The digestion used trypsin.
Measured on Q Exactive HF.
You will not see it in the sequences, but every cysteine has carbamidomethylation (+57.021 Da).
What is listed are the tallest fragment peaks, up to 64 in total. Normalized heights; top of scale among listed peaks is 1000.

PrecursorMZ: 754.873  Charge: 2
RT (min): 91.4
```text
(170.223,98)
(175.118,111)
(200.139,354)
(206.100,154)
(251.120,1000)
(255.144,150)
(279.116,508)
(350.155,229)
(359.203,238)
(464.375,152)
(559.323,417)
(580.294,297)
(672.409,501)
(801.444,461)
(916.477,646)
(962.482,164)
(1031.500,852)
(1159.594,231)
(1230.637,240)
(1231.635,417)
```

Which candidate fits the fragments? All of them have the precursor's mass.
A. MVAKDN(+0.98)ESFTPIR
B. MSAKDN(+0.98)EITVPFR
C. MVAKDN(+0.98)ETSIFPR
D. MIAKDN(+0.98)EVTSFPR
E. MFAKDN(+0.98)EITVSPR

Answer: E
Looking at matched b and y ions, we get 1 for A, 1 for B, 1 for C, 1 for D and 12 for E.

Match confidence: 0.99
Marked peaks:
  175.118 y1
  200.139 int. AK
  251.120 a2
  255.144 y2-NH3
  279.116 b2
  350.155 b3
  359.203 y3
  559.323 y5
  580.294 y10++
  672.409 y6
  801.444 y7
  916.477 y8
  1031.500 y9
  1159.594 y10
  1230.637 y11